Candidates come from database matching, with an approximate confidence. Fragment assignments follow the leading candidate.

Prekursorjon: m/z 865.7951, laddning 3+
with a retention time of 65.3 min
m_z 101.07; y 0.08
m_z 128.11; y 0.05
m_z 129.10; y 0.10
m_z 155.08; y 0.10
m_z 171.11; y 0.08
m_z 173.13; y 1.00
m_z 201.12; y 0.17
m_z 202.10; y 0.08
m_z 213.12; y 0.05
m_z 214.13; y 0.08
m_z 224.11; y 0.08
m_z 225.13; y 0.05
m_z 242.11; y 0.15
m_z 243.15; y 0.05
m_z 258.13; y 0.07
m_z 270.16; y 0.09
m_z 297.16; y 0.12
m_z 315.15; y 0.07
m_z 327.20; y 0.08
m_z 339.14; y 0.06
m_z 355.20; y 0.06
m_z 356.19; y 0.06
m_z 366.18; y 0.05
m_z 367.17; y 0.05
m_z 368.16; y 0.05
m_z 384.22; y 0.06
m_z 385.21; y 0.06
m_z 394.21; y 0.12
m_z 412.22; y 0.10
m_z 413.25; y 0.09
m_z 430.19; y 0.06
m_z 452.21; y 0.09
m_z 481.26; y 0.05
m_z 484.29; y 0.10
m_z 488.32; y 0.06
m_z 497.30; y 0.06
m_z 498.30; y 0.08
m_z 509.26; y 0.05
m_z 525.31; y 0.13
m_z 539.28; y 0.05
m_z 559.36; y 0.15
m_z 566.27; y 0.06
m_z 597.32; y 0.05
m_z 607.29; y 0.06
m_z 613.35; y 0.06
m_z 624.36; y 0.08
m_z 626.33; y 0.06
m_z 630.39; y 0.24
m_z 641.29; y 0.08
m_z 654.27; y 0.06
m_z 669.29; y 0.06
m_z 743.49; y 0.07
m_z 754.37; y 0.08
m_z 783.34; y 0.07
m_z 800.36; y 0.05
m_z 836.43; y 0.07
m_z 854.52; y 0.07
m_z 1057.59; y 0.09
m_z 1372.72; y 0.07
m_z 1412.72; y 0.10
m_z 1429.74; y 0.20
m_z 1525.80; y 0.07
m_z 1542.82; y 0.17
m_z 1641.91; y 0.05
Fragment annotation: y4 488.32 | y5 +A 559.36 | y6 +A 630.39 | y7 +I 743.49 | y10 +GEQ 1057.59 | y14 1372.72 | y15 +G 1429.74 | y16 +L 1542.82 | y17 +V 1641.91 | b2 +TV 201.12 | b4 +ND 430.19 | y8-NH3 854.52 | y15-NH3 1412.72 | y16-NH3 1525.80 | b3-H2O 297.16 | b7-NH3 654.27 | a2 173.13 | int PG 155.08 | int LG 171.11 | int PGS 242.11 | int NK 243.15 | int VLGG 327.20 | int PGSL 355.20 | int QIAA 384.22 | int PGSLG 412.22 | int ANKV 413.25 | immonium Q 101.07
Candidate peptides:
1) TVNDPGSLGIVLGGSGNGEQIAANKVK [0.90]
PTMs: none; Chemical formula: C110H187N33O39; Calculated mass: 2594.3664 Da; Precursor error: -1.1 ppm; Share of listed intensity explained: 58%; Bond coverage: 11 of 26; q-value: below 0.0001; Species: Corynebacterium glutamicum; Residues the ladder does not order: T1-V2, N3-D4, P5-I10, G14-N17, G18-Q20, N24-K27

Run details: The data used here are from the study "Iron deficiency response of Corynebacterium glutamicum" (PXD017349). Taxonomy: Corynebacterium glutamicum ATCC 13032. Conditions of this sample: strain: ATCC 13032; genotype: wild type; material: cells; medium: glucose minimal medium; time: late exponential phase; treatment: regular iron; dose: 36 µM iron. Digest: trypsin. The data come from TripleTOF 6600.